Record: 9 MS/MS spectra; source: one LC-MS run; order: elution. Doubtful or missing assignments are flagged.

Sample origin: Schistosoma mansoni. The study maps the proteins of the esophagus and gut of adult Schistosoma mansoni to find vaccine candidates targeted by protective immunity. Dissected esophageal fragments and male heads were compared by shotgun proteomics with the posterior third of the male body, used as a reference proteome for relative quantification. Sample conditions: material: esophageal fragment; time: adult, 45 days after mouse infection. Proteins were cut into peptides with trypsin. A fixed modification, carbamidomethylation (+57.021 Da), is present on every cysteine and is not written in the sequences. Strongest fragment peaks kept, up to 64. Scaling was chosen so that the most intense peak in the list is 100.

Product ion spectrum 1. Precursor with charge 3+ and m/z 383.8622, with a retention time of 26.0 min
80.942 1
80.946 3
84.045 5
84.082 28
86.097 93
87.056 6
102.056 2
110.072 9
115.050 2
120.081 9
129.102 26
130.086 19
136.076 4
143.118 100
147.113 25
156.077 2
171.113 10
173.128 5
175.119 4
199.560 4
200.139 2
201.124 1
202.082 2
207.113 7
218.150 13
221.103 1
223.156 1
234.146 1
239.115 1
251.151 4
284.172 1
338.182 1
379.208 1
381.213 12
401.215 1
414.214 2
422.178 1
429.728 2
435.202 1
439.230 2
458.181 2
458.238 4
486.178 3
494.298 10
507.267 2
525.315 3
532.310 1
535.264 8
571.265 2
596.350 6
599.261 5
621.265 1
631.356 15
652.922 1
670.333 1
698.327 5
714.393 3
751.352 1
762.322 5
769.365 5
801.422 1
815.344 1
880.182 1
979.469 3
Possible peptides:
  GLGGSM[Oxidation]HLYAK, 0.99
Calculated mass: 1148.5648 Da
Mass error: -0.1 ppm
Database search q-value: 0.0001
Ion assignments:
- Imm-K-NH3, 84.082
- Imm-L/I, 86.097
- int. GG-CO, 87.056
- Imm-H, 110.072
- int. GG, 115.050
- y1-H2O, 129.102
- y1-NH3, 130.086
- Imm-Y, 136.076
- a2, 143.118
- y1, 147.113
- b2, 171.113
- a3, 200.139
- y2-NH3, 201.124
- int. GGS, 202.082
- y2, 218.150
- int. HL-CO, 223.156
- int. HL, 251.151
- y3, 381.213
- int. HLY, 414.214
- y4, 494.298
- y5, 631.356
- y6-CH4SO, 714.393
- b8-H2O, 751.352
- b8, 769.365
- y7-CH4SO, 801.422
- y9, 979.469

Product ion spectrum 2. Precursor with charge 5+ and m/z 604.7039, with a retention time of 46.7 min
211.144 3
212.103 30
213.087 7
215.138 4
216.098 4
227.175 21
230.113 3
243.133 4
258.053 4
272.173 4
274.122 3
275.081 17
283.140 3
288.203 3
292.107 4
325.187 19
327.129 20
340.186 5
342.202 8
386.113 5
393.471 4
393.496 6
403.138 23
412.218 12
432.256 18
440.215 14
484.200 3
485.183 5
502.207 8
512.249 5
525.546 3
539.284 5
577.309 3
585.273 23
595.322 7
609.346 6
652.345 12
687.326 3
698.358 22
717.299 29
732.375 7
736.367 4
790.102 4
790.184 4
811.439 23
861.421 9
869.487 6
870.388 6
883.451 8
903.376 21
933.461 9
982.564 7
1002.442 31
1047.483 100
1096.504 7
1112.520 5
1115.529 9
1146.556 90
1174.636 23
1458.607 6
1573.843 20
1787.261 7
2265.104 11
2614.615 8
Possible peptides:
  CNQVGKPVICATQM[Oxidation]LESMTTKPRPTR, 0.90
Calculated mass: 3018.4871 Da
Mass error: -1.3 ppm
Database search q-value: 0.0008
Ion assignments:
- b2-NH3, 258.053
- b2, 275.081
- b3-NH3, 386.113
- b3, 403.138
- b4-H2O, 484.200
- b4-NH3, 485.183
- b4, 502.207
- y5-NH3, 609.346
- y11^2+, 652.345
- b6, 687.326
- b8, 883.451
- y10, 1174.636

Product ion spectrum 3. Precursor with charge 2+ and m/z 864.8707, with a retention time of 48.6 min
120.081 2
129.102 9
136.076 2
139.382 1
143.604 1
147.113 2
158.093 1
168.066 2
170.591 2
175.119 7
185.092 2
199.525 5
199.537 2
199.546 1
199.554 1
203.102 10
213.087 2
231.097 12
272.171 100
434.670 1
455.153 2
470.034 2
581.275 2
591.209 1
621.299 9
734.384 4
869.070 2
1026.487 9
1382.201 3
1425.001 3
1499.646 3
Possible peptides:
  TEEGGNDYEIFSDPR, 0.90
Calculated mass: 1727.7275 Da
Mass error: -0.4 ppm
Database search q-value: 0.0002
Ion assignments:
- Imm-F, 120.081
- Imm-Y, 136.076
- y1-NH3, 158.093
- y1, 175.119
- a2, 203.102
- b2-H2O, 213.087
- b2, 231.097
- y2, 272.171
- y5, 621.299
- y6, 734.384
- y8, 1026.487

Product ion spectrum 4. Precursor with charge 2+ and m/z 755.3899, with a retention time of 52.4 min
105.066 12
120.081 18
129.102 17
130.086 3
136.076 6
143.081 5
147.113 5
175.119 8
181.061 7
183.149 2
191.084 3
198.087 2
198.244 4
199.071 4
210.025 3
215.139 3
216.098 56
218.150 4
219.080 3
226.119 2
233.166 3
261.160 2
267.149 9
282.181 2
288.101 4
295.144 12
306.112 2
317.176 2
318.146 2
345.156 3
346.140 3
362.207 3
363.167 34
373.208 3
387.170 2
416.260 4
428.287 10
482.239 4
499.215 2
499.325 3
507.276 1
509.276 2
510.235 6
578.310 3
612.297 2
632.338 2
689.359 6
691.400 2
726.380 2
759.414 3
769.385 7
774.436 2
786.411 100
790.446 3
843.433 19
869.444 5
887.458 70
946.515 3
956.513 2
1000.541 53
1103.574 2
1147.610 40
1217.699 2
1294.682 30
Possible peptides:
  SQFFITPGSEQIR, 0.99
Calculated mass: 1508.7623 Da
Mass error: +1.9 ppm
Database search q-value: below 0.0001
Ion assignments:
- Imm-F, 120.081
- y1, 175.119
- b2-H2O, 198.087
- b2-NH3, 199.071
- int. IT, 215.139
- b2, 216.098
- int. FI-CO, 233.166
- int. FI, 261.160
- int. FF-CO, 267.149
- int. FF, 295.144
- b3-H2O, 345.156
- b3-NH3, 346.140
- int. FIT, 362.207
- b3, 363.167
- y3, 416.260
- a4, 482.239
- int. PGSEQ, 499.215
- int. FFIT, 509.276
- b4, 510.235
- int. PGSEQI, 612.297
- y5, 632.338
- y6, 689.359
- y7-NH3, 769.385
- y7, 786.411
- y8-H2O, 869.444
- y8, 887.458
- y9, 1000.541
- y10, 1147.610
- y11, 1294.682

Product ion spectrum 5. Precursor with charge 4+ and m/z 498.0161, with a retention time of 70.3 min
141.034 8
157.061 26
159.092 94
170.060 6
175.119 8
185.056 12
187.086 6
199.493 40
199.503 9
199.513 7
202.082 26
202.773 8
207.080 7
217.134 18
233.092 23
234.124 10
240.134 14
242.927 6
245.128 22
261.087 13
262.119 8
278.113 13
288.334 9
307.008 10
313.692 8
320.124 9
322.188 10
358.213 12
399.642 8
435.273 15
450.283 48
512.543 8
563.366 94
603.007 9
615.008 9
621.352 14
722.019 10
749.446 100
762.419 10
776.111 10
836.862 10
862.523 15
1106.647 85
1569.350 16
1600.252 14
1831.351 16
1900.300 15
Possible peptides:
  SNYNFEKPFLWLFRK, 0.90
Calculated mass: 1988.0309 Da
Mass error: +2.2 ppm
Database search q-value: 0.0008
Ion assignments:
- Imm-W, 159.092
- b2-NH3, 185.056
- b2, 202.082
- y3-NH3^2+, 217.134
- int. NF-CO, 234.124
- int. PF, 245.128
- int. NF, 262.119
- int. NY, 278.113
- int. PFL, 358.213
- y3, 450.283
- y4, 563.366
- y5, 749.446
- y6, 862.523
- y8, 1106.647

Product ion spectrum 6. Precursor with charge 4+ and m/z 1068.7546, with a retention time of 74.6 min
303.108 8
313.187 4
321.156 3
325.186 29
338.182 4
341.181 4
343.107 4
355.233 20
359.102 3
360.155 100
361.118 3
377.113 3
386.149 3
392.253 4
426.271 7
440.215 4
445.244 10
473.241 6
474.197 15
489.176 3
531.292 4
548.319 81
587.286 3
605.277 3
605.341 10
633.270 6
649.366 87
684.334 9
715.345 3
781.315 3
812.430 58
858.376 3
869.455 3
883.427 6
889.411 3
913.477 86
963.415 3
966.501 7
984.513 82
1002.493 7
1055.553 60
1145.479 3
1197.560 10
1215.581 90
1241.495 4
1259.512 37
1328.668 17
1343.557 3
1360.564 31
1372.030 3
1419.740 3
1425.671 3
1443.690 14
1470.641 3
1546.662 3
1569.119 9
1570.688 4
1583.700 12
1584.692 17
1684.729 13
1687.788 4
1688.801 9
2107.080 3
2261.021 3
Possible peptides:
  ILQACESVTPNEDSHTLSYDPLNPFDICAATYTPIYR, 0.90
Calculated mass: 4270.9827 Da
Mass error: +1.5 ppm
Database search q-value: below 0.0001
Ion assignments:
- int. LQA, 313.187
- y2-NH3, 321.156
- y5^2+, 325.186
- y2, 338.182
- int. ACE-H2O, 343.107
- b3, 355.233
- int. CES-H2O, 359.102
- int. PFD, 360.155
- int. ACE, 361.118
- int. CES, 377.113
- b4, 426.271
- int. DPLN, 440.215
- int. PFDI, 473.241
- int. NPFD, 474.197
- int. QACE, 489.176
- y4-NH3, 531.292
- y4, 548.319
- int. PFDIC, 633.270
- y5, 649.366
- int. PLNPFD, 684.334
- b6, 715.345
- y6, 812.430
- b8-H2O, 883.427
- y7, 913.477
- y8-H2O, 966.501
- y8, 984.513
- b9, 1002.493
- y9, 1055.553
- y10, 1215.581
- y11, 1328.668
- y12-H2O, 1425.671
- y12, 1443.690
- b20, 2261.021

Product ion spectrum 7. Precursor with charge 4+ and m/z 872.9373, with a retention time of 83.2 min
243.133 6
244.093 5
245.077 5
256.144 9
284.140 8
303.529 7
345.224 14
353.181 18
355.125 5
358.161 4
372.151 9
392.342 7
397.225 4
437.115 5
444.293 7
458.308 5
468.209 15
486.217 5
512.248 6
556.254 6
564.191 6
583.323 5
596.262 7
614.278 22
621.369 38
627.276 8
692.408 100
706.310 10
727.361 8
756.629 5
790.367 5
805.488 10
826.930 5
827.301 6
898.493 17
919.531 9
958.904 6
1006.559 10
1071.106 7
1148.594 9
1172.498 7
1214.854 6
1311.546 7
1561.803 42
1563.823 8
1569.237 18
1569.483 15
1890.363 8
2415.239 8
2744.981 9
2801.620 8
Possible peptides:
  ELQDQIPWLDDFEGIKPCLNASNIAYIGLR, 0.90
Calculated mass: 3487.7446 Da
Mass error: -7.0 ppm
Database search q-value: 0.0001
Ion assignments:
- b2, 243.133
- int. QD, 244.093
- int. PW-CO, 256.144
- int. PW, 284.140
- y3, 345.224
- b3-H2O, 353.181
- int. QDQ, 372.151
- int. IPW, 397.225
- y4, 458.308
- b4-H2O, 468.209
- b4, 486.217
- int. PWLD, 512.248
- int. PCLNA, 556.254
- b5-H2O, 596.262
- b5, 614.278
- y5, 621.369
- int. PWLDD, 627.276
- y6, 692.408
- b6, 727.361
- y7, 805.488
- y8, 919.531
- y9, 1006.559
- y14, 1561.803

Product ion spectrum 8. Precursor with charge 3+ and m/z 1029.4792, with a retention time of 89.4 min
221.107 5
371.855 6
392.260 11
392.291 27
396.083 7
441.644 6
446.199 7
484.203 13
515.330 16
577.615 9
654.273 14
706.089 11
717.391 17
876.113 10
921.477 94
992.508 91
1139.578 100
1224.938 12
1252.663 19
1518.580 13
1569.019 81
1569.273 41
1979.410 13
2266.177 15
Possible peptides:
  [Gln->pyro-Glu]-QSTPSCTCLAWSADGQTLFAGFSDNLIR, 0.90
Calculated mass: 3085.3910 Da
Mass error: +8.0 ppm
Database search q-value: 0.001
Ion assignments:
- b5, 484.203
- y4, 515.330
- y6, 717.391
- y8, 921.477
- y9, 992.508
- y10, 1139.578
- y11, 1252.663

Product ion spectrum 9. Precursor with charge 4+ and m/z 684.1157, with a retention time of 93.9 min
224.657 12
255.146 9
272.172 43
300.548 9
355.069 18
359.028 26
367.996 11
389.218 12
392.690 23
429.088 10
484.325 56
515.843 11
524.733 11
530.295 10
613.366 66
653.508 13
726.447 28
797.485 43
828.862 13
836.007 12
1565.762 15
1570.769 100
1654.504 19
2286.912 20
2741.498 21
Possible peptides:
  SKSVNSAVQQMVYLAMAQALEVIPR, 0.60
  something unlisted, 0.40
Ion assignments:
- y2-NH3, 255.146
- y2, 272.172
- y4, 484.325
- y5, 613.366
- y6, 726.447
- y7, 797.485